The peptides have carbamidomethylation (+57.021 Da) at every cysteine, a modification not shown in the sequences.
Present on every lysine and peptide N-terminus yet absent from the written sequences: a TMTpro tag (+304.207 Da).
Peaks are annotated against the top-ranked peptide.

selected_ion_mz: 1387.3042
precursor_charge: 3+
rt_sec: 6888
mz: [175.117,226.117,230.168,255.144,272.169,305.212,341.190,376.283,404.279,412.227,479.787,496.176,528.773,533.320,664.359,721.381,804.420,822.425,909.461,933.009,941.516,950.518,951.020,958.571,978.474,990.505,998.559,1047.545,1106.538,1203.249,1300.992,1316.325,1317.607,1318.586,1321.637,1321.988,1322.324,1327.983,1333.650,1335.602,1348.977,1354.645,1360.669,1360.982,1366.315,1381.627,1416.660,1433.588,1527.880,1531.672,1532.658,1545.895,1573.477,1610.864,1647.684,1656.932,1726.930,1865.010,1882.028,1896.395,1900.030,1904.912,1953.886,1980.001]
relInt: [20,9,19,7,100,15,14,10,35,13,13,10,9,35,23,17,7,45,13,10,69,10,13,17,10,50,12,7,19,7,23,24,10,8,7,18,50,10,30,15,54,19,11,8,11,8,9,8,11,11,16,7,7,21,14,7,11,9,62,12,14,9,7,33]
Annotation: 175.117 (y(1) +R), 272.169 (y(2) +P), 528.773 (y(6)^2), 1980.001 (y(14)), 990.505 (y(14)^2), 404.279 (b(1) +V), 533.320 (b(2) +E), 664.359 (b(3) +M), 721.381 (b(4) +G), 822.425 (b(5) +T), 909.461 (b(6) +S), 1433.588 (b(10)), 1532.658 (b(11) +V), 1647.684 (b(12) +D), 255.144 (y(2)-17), 341.190 (y(3)-98), 412.227 (y(4)-98), 958.571 (y(6)-98), 479.787 (y(6)-98^2), 1527.880 (y(11)-98), 1656.932 (y(12)-98), 1882.028 (y(14)-98), 941.516 (y(14)-98^2), 804.420 (b(5)-18), 978.474 (b(7)-98), 1106.538 (b(8)-98), 1335.602 (b(10)-98), 376.283 (a(1)), 1354.645 (p-98^3), 1381.627 (p-17^3), 226.117 (internal PQ), 305.212 (cleaved tag)
Call: VEMGTSS(+79.97)QNDVDM(+15.99)SWIPQETLNQINKAS(+79.97)PR (probable)
Molecular formula: C157[13C]14H279N43[15N]4O64P2S2
Monoisotopic mass: 4158.9290 Da
Matched intensity: 61%
Backbone bonds with an ion: 13 of 29
Stretches of unproven order: S7-D10, M13-I16, P17-I24, N25-S28

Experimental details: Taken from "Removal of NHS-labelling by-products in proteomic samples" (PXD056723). The study covers Homo sapiens and Bos taurus. Recorded for this sample: strain: Expi293; material: cell line tryptic peptides; treatment: pooled quench conditions; extract: phosphopeptide enriched (Zr IMAC); pooled channels: Tris, hydroxylamine, methylamine quench. Proteolysis: trypsin. These are HCD spectra acquired on Orbitrap Ascend.